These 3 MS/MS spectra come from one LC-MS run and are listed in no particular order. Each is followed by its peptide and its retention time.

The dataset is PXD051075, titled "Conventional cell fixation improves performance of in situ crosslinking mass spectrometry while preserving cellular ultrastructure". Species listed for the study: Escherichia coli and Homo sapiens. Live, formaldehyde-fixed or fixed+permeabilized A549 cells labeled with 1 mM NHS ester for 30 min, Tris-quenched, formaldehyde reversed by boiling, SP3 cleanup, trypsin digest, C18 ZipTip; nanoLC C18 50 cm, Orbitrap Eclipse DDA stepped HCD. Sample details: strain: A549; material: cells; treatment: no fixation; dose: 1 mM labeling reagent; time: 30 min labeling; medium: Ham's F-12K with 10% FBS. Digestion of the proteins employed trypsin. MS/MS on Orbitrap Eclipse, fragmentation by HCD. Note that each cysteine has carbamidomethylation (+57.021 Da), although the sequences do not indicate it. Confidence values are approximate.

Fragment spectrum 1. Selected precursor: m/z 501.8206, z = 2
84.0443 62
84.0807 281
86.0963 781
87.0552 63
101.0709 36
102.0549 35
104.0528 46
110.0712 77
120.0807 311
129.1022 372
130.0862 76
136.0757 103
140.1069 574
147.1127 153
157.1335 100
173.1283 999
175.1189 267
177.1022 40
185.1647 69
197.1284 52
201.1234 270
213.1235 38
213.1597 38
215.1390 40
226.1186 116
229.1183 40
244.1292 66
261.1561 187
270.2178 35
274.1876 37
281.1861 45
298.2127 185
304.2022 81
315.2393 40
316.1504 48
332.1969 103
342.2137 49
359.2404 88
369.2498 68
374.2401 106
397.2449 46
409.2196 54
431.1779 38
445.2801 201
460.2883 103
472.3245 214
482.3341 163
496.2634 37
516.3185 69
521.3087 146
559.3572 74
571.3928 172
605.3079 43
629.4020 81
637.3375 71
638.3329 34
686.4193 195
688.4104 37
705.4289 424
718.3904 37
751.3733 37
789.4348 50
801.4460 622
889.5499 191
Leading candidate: LK(prop)K(prop)FLNK
P(correct): 0.90
Marked peaks:
84.0807: Imm-K-NH3
86.0963: Imm-L/I
87.0552: Imm-N
120.0807: Imm-F
129.1022: y1-H2O
130.0862: y1-NH3
147.1127: y1
244.1292: y2-NH3
261.1561: y2
270.2178: a2
281.1861: b2-NH3
298.2127: b2
374.2401: y3
445.2801: y6 2+
482.3341: b3
516.3185: K(prop)K(prop)F internal
521.3087: y4
629.4020: b4
705.4289: y5
889.5499: y6
Retention time: 78.7 min

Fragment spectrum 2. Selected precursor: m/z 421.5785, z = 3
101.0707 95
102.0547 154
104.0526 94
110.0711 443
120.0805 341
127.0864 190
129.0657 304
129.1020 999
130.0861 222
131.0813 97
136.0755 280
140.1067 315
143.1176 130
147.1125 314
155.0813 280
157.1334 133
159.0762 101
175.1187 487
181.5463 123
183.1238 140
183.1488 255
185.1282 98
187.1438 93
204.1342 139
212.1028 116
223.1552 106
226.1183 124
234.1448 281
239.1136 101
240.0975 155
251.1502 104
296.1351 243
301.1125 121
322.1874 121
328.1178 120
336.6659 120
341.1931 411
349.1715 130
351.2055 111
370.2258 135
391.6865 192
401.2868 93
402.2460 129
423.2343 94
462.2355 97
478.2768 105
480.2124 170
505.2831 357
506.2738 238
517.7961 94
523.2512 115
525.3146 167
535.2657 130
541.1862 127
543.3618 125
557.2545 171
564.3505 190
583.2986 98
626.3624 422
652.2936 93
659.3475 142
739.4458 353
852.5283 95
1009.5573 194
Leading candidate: QQGPILTK(prop)HGK
P(correct): 0.90
Marked peaks:
101.0707: a1
110.0711: Imm-H
129.1020: y1-H2O
130.0861: y1-NH3
147.1125: y1
204.1342: y2
239.1136: b2-H2O
240.0975: b2-NH3
296.1351: b3-H2O
341.1931: y3
370.2258: y6 2+
423.2343: TK(prop)H internal
506.2738: b5-H2O
525.3146: y4
626.3624: y5
739.4458: y6
852.5283: y7
Retention time: 29.9 min

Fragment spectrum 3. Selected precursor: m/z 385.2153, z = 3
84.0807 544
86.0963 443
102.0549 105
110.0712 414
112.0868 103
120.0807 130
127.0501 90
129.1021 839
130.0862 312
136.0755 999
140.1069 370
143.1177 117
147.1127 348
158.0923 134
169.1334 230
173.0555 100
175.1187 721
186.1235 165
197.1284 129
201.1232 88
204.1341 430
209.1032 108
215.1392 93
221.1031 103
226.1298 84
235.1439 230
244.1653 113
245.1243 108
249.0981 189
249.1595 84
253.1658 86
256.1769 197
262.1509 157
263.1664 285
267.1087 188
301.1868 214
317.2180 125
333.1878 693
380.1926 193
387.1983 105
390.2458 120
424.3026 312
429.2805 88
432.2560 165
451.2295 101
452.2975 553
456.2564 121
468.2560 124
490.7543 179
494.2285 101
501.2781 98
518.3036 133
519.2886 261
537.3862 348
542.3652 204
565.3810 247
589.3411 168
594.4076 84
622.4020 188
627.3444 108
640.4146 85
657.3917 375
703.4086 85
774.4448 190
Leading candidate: LEHAK(prop)SVASR
P(correct): 0.90
Marked peaks:
86.0963: Imm-L/I
102.0549: Imm-E
110.0712: Imm-H
112.0868: Imm-R-NH3
158.0923: y1-NH3
175.1187: y1
215.1392: a2
245.1243: y2-NH3
262.1509: y2
333.1878: y3
380.1926: b3
432.2560: y4
451.2295: b4
456.2564: y8 2+
501.2781: y5-H2O
519.2886: y5
703.4086: y6
774.4448: y7
Retention time: 20.1 min